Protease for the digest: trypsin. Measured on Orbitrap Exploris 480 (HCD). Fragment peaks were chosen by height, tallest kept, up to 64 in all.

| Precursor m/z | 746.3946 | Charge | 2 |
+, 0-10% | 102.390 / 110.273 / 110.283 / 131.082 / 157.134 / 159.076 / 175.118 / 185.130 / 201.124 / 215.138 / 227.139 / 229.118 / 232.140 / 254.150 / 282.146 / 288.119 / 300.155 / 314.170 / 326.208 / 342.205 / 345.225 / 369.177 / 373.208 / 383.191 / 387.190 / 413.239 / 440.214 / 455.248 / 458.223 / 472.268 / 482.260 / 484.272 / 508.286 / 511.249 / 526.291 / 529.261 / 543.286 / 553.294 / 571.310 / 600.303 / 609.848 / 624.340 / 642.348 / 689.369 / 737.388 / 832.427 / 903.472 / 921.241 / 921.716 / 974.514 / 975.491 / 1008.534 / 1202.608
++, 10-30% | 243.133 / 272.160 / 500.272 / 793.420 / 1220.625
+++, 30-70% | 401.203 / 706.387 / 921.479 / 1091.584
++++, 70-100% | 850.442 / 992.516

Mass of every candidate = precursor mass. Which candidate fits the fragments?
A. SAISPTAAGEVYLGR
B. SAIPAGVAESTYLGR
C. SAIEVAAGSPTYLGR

Answer: C, SAIEVAAGSPTYLGR. Counting the matched b and y ions gives 8 for A, 7 for B and 17 for C.

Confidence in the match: 0.99
Ions assigned: 992.516 is y10, 850.442 is y8, 921.479 is y9, 401.203 is b4, 1091.584 is y11, 706.387 is y6, 793.420 is y7, 272.160 is b3, 1220.625 is y12, 243.133 is int IE, 500.272 is b5, 571.310 is b6, 383.191 is b4-H2O, 373.208 is a4, 159.076 is b2, 232.140 is y2, 553.294 is b6-H2O, 345.225 is y3, 482.260 is b5-H2O, 832.427 is y8-H2O, 974.514 is y10-H2O, 157.134 is int AI-CO, 413.239 is int AIEV, 975.491 is y10-NH3, 642.348 is b7, 903.472 is y9-H2O, 300.155 is int EVA, 282.146 is int EVA-H2O, 185.130 is int AI, 201.124 is int EV-CO, 131.082 is a2, 254.150 is b3-H2O, 314.170 is int AIE, 1202.608 is y12-H2O, 215.138 is int IE-CO, 175.118 is y1, 508.286 is y4, 229.118 is int EV, 624.340 is b7-H2O, 737.388 is precursor-H2O(2+)